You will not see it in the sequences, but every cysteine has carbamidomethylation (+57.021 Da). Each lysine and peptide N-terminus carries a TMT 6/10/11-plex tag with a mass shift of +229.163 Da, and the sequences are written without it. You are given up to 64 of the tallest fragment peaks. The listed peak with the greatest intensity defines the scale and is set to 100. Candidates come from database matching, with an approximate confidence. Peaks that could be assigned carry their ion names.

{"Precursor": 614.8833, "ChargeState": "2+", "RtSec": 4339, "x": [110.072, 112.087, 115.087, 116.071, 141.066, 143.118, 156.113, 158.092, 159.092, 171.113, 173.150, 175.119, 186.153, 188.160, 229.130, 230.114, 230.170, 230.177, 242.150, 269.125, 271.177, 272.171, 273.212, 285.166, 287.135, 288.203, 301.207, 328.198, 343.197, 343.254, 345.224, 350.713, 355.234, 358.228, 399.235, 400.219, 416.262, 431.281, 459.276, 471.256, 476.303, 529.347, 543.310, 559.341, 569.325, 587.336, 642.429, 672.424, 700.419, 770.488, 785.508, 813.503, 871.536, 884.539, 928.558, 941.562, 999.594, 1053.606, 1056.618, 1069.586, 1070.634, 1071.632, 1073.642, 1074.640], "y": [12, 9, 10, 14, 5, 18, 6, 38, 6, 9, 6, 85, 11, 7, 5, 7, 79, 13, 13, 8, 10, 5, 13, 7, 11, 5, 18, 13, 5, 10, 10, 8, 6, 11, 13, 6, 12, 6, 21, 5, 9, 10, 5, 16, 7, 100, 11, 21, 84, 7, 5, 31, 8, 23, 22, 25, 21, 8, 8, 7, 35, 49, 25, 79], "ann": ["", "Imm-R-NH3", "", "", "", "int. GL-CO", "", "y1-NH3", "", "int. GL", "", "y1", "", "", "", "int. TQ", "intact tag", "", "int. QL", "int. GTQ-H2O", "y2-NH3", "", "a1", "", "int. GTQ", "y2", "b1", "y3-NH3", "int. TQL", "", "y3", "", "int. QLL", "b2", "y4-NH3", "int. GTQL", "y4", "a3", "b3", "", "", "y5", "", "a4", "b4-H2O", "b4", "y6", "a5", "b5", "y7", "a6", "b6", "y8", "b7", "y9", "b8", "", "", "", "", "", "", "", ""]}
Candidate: AGTQLLAGLR
Assignment confidence: high
Could also be: none
Molecular formula: C51[13C]4H98N15[15N]O15; Theoretical neutral mass: 1227.7502 Da; Error: +1.5 ppm; Share of listed intensity explained: 68%; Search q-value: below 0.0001

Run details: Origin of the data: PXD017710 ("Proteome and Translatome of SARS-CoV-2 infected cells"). The origin of the sample is Homo sapiens. Sample conditions: run type: fraction series; material: cells; fraction: 7. The proteins underwent trypsin digestion. Acquisition: HCD on Q Exactive HF.